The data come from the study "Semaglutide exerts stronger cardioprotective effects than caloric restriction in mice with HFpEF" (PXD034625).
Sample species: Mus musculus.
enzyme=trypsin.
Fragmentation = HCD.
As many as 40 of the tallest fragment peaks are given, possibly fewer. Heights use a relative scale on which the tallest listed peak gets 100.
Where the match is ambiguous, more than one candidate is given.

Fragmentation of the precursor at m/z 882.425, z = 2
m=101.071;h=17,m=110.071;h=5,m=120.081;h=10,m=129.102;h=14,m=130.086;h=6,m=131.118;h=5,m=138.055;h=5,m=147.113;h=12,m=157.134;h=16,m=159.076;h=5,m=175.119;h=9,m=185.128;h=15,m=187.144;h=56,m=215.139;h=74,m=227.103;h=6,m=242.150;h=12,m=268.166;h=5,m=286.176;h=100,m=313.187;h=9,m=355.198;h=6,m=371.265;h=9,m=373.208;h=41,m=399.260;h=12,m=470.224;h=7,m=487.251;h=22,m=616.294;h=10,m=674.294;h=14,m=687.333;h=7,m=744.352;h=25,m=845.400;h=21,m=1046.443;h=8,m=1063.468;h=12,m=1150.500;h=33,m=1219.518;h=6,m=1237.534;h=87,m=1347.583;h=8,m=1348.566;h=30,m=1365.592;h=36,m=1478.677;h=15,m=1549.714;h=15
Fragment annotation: 101.071 [Q immonium], 129.102 [y1-H2O], 130.086 [y1-NH3], 147.113 [y1], 157.134 [int(LA-CO)], 159.076 [int(TG)], 185.128 [int(LA)], 187.144 [a2], 215.139 [b2], 227.103 [int(PE)], 242.150 [int(LQ)], 268.166 [b3-H2O], 286.176 [b3], 313.187 [int(ALQ)], 355.198 [y3-H2O], 371.265 [a4], 373.208 [y3], 399.260 [b4], 470.224 [y4-NH3], 487.251 [y4], 616.294 [y5], 674.294 [y12-H2O 2+], 687.333 [y6], 744.352 [y7], 845.400 [y8], 1046.443 [y9-NH3], 1063.468 [y9], 1150.500 [y10], 1219.518 [y11-H2O], 1237.534 [y11], 1347.583 [y12-H2O], 1348.566 [y12-NH3], 1365.592 [y12], 1478.677 [y13], 1549.714 [y14]
Leading candidate: TLALQSSW[Dioxidation]TGAENPEK - 0.90
Modified residues: dioxidation on W8 | Monoisotopic mass: 1762.8374 Da | Bond coverage: 13 of 15 | From protein: Peptidase inhibitor 16 (Pi16, Q9ET66) | Protein's organism: Mus musculus | Measured neutral mass: 1762.835 Da